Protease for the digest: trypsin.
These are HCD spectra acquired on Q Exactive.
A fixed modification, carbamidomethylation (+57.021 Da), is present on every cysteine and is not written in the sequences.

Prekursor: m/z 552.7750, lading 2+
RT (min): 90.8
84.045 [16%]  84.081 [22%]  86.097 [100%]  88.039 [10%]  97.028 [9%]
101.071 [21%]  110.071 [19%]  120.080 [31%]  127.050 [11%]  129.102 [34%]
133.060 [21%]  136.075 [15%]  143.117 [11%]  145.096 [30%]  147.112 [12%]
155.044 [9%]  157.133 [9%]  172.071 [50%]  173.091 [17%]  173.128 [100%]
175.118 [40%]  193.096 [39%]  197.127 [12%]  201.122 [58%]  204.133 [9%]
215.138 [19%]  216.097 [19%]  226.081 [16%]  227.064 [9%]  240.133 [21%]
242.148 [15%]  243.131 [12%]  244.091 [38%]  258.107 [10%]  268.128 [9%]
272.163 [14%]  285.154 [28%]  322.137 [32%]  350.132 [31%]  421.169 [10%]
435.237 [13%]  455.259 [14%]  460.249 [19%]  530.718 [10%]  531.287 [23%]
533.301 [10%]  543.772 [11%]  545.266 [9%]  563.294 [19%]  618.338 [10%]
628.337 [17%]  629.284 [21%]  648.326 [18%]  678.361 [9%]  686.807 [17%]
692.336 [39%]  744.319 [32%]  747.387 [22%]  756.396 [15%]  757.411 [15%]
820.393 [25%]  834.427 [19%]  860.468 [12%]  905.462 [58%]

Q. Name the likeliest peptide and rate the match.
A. GNLQEQLM[Oxidation]R [confident]

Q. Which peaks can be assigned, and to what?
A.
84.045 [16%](immonium E-H2O)  84.081 [22%](?)  86.097 [100%](immonium L/I)  88.039 [10%](?)  97.028 [9%](?)
101.071 [21%](immonium Q)  110.071 [19%](?)  120.080 [31%](?)  127.050 [11%](?)  129.102 [34%](?)
133.060 [21%](?)  136.075 [15%](?)  143.117 [11%](?)  145.096 [30%](?)  147.112 [12%](?)
155.044 [9%](b2-NH3)  157.133 [9%](?)  172.071 [50%](b2)  173.091 [17%](?)  173.128 [100%](?)
175.118 [40%](y1)  193.096 [39%](?)  197.127 [12%](?)  201.122 [58%](?)  204.133 [9%](?)
215.138 [19%](?)  216.097 [19%](?)  226.081 [16%](?)  227.064 [9%](?)  240.133 [21%](?)
242.148 [15%](?)  243.131 [12%](?)  244.091 [38%](?)  258.107 [10%](?)  268.128 [9%](b3-NH3)
272.163 [14%](?)  285.154 [28%](b3)  322.137 [32%](?)  350.132 [31%](?)  421.169 [10%](?)
435.237 [13%](y3)  455.259 [14%](?)  460.249 [19%](?)  530.718 [10%](?)  531.287 [23%](?)
533.301 [10%](?)  543.772 [11%](prec-H2O++)  545.266 [9%](?)  563.294 [19%](y4)  618.338 [10%](?)
628.337 [17%](y5-CH4SO)  629.284 [21%](?)  648.326 [18%](?)  678.361 [9%](?)  686.807 [17%](?)
692.336 [39%](y5)  744.319 [32%](?)  747.387 [22%](?)  756.396 [15%](y6-CH4SO)  757.411 [15%](?)
820.393 [25%](y6)  834.427 [19%](?)  860.468 [12%](?)  905.462 [58%](?)

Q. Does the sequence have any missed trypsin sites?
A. None present.

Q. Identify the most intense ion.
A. The ion immonium L/I gives the peak at m/z 86.097; it corresponds to the immonium ion of leucine or isoleucine.

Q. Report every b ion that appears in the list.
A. b2 and b3.